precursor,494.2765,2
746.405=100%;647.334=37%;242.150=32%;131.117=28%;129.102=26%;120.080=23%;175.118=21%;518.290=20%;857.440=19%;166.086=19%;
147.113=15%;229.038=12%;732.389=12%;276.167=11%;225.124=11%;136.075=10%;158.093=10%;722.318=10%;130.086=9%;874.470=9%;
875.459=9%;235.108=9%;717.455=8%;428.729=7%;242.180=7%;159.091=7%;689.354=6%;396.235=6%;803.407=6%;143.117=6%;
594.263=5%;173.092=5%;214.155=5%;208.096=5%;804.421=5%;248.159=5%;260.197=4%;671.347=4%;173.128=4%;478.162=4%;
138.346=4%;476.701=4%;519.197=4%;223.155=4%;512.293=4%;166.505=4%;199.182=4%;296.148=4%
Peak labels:
| m/z | ion |
|---|---|
| 158.09 | y1-17 |
| 175.12 | y1 |
| 214.16 | a2 |
| 225.12 | b2-17 |
| 242.15 | b2 |
| 276.17 | y2 |
| 428.73 | y7-18^2+ |
| 518.29 | y4 |
| 647.33 | y5 |
| 746.41 | y6 |
| 857.44 | y7-17 |
| 874.47 | y7 |
What it could be:
1) LQVELETR - 0.99
Mods: none; Precursor mass error: -1.2 ppm; Explained intensity: 49%; Backbone bonds with an ion: 6 of 7; Protein: Ankyrin repeat domain-containing protein 24 (ANKRD24, Q8TF21); Protein positions: 721-728; Neutral mass: 986.538 Da; Residues whose order the peaks leave open: L5-E6

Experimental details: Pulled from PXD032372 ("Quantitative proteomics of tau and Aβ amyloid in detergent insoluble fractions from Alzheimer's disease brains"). The sample analysed here came from Homo sapiens. Cleaved with trypsin. Note that the data were acquired on Orbitrap Eclipse with HCD fragmentation.